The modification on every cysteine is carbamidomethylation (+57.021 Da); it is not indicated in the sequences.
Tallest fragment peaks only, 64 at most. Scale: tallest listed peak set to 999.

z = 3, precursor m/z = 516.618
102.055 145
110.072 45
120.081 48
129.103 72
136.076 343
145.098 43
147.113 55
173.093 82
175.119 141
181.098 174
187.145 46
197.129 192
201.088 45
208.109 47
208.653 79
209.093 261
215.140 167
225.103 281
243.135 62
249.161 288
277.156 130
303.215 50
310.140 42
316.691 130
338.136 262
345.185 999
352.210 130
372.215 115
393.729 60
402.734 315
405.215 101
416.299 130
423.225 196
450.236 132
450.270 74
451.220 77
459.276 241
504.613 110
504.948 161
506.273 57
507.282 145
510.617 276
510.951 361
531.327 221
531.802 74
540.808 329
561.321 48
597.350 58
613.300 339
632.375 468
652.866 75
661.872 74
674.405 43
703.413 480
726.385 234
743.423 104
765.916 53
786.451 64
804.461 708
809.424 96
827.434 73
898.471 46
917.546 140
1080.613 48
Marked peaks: imm(E) (102.055); imm(Y) (136.076); int TA-CO (145.098); int TA (173.093); y1 (175.119); int LT-CO (187.145); int LT-H2O (197.129); b2-H2O (208.109); y3 2+ (208.653); b2-NH3 (209.093); int LT (215.140); int EI (243.135); int IY-CO (249.161); int IY (277.156); y2 (303.215); y5 2+ (316.691); b3-NH3 (338.136); y6 2+ (352.210); y7-H2O 2+ (393.729); y7 2+ (402.734); y3 (416.299); b4-H2O (450.236); y8-H2O 2+ (450.270); b4-NH3 (451.220); y8 2+ (459.276); parent-H2O 3+ (510.617); parent-H2O 3+ isotope (510.951); y4 (531.327); y9-H2O 2+ (531.802); y9 2+ (540.808); y10 2+ (597.350); b5-H2O (613.300); y5 (632.375); y11-H2O 2+ (652.866); y11 2+ (661.872); y6 (703.413); b6-H2O (726.385); y7-H2O (786.451); y7 (804.461); b7-H2O (827.434); b8-H2O (898.471); y8 (917.546); y9 (1080.613)
Best candidate: QPEIYLTATDLKR (prob. 99%)
Modifications: none | Chemical formula: C69H114N18O22 | Cleavages seen: 11 of 12 | Source protein: Interphotoreceptor matrix proteoglycan 1 (IMPG1, Q17R60) | Species: Homo sapiens | Measured neutral mass: 1546.832 Da | Residues whose order the peaks leave open: Q1-P2

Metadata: The sample under study is from Homo sapiens. Experimental condition: clinical group: histologically normal; time: adult; material: retina; extract: SDS-PAGE gel protein fractionation; method: gel fractionation, LTQ Orbitrap Velos; fraction: 06. Peptides were generated by digestion with trypsin. The data were collected using HCD fragmentation.